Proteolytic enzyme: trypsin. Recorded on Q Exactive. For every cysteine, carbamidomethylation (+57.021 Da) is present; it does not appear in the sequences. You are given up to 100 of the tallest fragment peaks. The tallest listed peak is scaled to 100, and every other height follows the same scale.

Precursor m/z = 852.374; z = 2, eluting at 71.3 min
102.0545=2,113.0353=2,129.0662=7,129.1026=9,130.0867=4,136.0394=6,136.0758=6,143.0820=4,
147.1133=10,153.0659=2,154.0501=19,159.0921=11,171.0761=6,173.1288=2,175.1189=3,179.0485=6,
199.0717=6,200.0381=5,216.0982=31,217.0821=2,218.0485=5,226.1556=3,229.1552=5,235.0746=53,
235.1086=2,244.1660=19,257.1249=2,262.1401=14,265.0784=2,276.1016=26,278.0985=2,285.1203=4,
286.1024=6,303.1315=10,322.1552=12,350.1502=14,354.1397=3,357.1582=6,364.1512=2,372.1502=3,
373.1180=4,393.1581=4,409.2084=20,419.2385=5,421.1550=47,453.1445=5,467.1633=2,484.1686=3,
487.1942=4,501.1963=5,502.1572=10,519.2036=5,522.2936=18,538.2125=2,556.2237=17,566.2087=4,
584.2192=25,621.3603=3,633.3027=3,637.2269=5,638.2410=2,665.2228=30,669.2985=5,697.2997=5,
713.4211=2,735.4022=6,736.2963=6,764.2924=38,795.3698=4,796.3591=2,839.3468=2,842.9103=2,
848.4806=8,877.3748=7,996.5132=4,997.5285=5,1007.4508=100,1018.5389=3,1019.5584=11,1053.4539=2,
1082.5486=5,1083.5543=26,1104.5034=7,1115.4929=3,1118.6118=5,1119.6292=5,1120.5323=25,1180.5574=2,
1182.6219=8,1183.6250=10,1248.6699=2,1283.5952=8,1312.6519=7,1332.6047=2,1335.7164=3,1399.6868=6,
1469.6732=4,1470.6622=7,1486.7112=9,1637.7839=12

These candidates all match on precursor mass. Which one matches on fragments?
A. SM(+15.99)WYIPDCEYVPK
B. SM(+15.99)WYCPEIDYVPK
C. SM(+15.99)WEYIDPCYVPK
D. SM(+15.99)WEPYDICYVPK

Answer: A
How many b and y ions match? 11 for A, 8 for B, 6 for C and 6 for D.

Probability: 99%
Explained peaks:
y8	1007.4508
b2	235.0746
b3	421.1550
internal-PDCEYV	764.2924
internal-PDCEY	665.2228
y9	1120.5323
b4	584.2192
y2	244.1660
a4	556.2237
W immonium	159.0921
y1	147.1133
internal-PDCE	502.1572
y1-H2O	129.1026
y10	1283.5952
Y immonium	136.0758
b2-CH4SO	171.0761
b3-CH4SO	357.1582
internal-CEY	453.1445
b5	697.2997
internal-PDC	373.1180
y6	795.3698
y11	1469.6732
a3	393.1581
b4-H2O	566.2087
y1-NH3	130.0867
y10-H2O++	633.3027
y2-H2O	226.1556
E immonium	102.0545